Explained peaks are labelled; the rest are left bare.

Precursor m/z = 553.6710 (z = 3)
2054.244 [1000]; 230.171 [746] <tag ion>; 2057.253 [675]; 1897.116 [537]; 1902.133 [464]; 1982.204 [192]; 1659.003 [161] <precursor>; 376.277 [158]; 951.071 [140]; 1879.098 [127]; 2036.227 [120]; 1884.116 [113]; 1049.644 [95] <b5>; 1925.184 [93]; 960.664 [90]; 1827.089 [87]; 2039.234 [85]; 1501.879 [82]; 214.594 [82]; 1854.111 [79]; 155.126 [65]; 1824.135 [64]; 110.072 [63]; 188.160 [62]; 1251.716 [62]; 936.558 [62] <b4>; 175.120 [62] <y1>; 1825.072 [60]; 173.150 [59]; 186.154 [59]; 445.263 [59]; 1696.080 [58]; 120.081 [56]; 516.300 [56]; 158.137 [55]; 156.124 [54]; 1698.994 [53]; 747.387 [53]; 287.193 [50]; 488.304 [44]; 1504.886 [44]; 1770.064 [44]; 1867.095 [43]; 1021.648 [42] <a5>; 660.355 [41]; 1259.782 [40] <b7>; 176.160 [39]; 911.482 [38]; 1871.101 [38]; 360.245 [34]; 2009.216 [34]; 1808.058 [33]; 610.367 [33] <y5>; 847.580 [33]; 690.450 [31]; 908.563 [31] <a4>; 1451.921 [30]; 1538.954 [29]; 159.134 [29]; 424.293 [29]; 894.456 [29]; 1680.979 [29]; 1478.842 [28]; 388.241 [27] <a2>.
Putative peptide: [TMT6plex]-EGK[TMT6plex]YIPLPQR
Match probability: 0.90
Modified residues: a TMT 6/10/11-plex tag on the N-terminus and a TMT 6/10/11-plex tag on K3
Monoisotopic mass: 1657.9921 Da
Precursor error: -0.6 ppm
Backbone bonds with an ion: 4 of 9
Precursor neutral mass: 1657.991 Da

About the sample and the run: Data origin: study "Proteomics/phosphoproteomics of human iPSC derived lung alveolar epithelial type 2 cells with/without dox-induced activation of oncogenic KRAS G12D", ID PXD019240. The material is from Homo sapiens. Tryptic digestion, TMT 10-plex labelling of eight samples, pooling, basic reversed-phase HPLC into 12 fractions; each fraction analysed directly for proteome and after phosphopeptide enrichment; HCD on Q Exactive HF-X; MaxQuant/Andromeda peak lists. The sample: strain: iPSC line with NKX2-1 GFP and SFTPC tdTomato reporters; material: iPSC-derived alveolar epithelial type 2 cells; genotype: doxycycline-inducible KRAS G12D in AAVS1; extract: whole proteome; tmt mix: doxycycline vs vehicle. Enzymatic digestion was performed using trypsin. Spectra were acquired on Q Exactive HF-X. Processing: isotope clusters collapsed and converted to charge 1; other peaks left as measured.